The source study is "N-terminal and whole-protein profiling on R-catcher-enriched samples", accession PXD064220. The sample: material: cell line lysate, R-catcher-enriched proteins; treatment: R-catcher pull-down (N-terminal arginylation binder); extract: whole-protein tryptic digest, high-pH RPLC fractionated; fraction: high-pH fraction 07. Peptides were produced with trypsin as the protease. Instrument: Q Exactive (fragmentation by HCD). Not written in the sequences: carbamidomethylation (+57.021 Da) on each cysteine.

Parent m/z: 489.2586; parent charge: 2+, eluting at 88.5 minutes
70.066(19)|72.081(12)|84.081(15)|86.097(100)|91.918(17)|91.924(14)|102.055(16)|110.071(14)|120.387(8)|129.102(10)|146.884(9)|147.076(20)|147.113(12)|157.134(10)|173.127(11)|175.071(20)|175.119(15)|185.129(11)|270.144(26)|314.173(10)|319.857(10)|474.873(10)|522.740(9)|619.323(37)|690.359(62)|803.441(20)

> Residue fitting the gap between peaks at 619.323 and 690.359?
For a gap of 71.036, the match is alanine (A), with residue mass 71.037.

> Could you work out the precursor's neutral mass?
Neutral mass = 2 × (m/z − 1.00728) = 976.503 Da.

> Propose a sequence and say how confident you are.
SSLAELMAR
P(correct): 0.98

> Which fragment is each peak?
86.097,imm L/I
690.359,y(6)
619.323,y(5)
270.144,b(3)-H2O
147.076,a(2)
803.441,y(7)
175.071,b(2)
102.055,imm E
175.119,y(1)
185.129,internal-LA
157.134,internal-LA-CO
314.173,internal-LAE

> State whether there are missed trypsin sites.
None were missed.

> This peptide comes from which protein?
Protein WWC3 (WWC3, Q9ULE0), residues 1080 to 1088.

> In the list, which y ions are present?
y1, y5, y6 and y7.